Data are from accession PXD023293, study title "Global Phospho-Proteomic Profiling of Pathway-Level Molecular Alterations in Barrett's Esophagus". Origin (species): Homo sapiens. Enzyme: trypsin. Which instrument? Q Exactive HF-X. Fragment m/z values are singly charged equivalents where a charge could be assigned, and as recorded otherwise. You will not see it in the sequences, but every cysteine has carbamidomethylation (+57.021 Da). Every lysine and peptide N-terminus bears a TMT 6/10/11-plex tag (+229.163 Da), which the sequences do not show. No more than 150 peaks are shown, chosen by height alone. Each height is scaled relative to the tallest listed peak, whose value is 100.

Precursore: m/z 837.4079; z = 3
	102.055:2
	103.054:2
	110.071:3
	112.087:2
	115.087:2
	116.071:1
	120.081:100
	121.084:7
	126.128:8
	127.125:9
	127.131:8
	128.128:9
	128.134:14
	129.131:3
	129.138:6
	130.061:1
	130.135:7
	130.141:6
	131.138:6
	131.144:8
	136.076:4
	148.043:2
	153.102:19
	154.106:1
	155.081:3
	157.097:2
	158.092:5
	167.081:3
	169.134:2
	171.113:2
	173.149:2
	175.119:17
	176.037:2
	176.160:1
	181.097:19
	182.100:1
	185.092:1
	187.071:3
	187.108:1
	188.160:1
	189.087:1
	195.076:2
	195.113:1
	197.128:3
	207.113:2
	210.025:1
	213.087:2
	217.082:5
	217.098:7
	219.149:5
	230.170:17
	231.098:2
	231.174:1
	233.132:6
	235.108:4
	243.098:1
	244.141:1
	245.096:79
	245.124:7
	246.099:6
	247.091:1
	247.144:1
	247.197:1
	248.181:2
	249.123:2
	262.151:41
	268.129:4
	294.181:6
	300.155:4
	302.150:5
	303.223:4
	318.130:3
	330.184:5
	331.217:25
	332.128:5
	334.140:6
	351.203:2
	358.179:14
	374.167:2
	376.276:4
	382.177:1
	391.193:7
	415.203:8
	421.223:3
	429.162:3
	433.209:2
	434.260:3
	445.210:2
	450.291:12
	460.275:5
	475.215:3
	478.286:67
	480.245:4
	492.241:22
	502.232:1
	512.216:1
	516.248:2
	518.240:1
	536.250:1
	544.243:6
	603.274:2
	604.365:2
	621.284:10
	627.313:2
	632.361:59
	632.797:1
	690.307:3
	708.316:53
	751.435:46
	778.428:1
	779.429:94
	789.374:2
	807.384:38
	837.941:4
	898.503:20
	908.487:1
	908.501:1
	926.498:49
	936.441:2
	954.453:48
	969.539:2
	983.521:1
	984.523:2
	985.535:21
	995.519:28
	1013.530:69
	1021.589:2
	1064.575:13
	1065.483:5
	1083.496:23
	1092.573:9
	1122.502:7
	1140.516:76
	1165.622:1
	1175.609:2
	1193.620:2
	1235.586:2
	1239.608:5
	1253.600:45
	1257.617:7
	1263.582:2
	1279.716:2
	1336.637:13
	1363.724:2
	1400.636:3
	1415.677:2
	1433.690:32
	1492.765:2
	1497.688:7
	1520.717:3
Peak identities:
- y_1, 175.119
- y_2, 262.151
- y_3, 391.193
- y_4, 492.241
- y_5, 621.284
- y_6, 708.316
- y_7, 807.384
- y_8, 954.453
- y_9, 1083.496
- y_10, 1140.516
- y_11, 1253.600
- y_12, 1400.636
- y_13, 1497.688
- b_1, 331.217
- b_2, 478.286
- b_4, 632.361
- b_5, 779.429
- b_6, 926.498
- b_7, 1013.530
- b_9, 1257.617
- y_1-NH3, 158.092
- y_2-H2O, 244.141
- y_2-NH3, 245.124
- y_3-NH3, 374.167
- y_4-NH3, 475.215
- y_5-H2O, 603.274
- y_6-H2O, 690.307
- y_7-H2O, 789.374
- y_8-H2O, 936.441
- y_9-H2O, 1065.483
- y_10-H2O, 1122.502
- y_11-H2O, 1235.586
- y_12-CH4SO, 1336.637
- y_13-CH4SO, 1433.690
- y_14-CH4SO, 1520.717
- b_2-H2O, 460.275
- b_6-H2O, 908.487
- b_7-H2O, 995.519
- b_8-H2O, 1092.573
- b_9-CH4SO, 1193.620
- b_9-H2O, 1239.608
- b_11-CH4SO, 1363.724
- b_12-CH4SO, 1492.765
- a_1, 303.223
- a_2, 450.291
- a_4, 604.365
- a_5, 751.435
- a_6, 898.503
- a_7, 985.535
- PG internal, 155.081
- SP-CO internal, 157.097
- SP-H2O internal, 167.081
- LG internal, 171.113
- SP internal, 185.092
- GE internal, 187.071
- VS internal, 187.108
- SE-CO internal, 189.087
- FS-CO internal, 207.113
- ET-H2O internal, 213.087
- SE internal, 217.082
- PM(ox)-CO internal, 217.098
- FV-CO internal, 219.149
- ET internal, 231.098
- FS internal, 235.108
- PM(ox) internal, 245.096
- FV internal, 247.144
- LGE internal, 300.155
- FPG internal, 302.150
- SET internal, 318.130
- SPM(ox) internal, 332.128
- GEF internal, 334.140
- PM(ox)L internal, 358.179
- FFS internal, 382.177
- PM(ox)LG internal, 415.203
- GEFV internal, 433.209
- SPM(ox)L internal, 445.210
- PGFFS internal, 536.250
- PM(ox)LGE internal, 544.243
- imm. E, 102.055
- imm. R-NH3, 112.087
- imm. F, 120.081
- whole tag, 230.170
- reporter ion, 126.128
- reporter ion, 127.125
- reporter ion, 127.131
- reporter ion, 128.128
- reporter ion, 128.134
- reporter ion, 129.131
- reporter ion, 129.138
- reporter ion, 130.135
- reporter ion, 130.141
- reporter ion, 131.138
- reporter ion, 131.144
- imm. F 13C, 121.084
- whole tag 13C, 231.174
- PM(ox) internal 13C, 246.099
Matches:
1) TFPGFFSPM(ox)LGEFVSETESR, probability 0.99
Modified residues: oxidation on M9
Elemental formula: C112[13C]4H169N24[15N]O35S
Calculated monoisotopic mass: 2509.2038 Da
Precursor error: -0.8 ppm
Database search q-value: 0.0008
Protein match: Fibrinogen alpha chain (FGA, P02671)
Position in protein: 528-547
Measured neutral mass: 2509.202 Da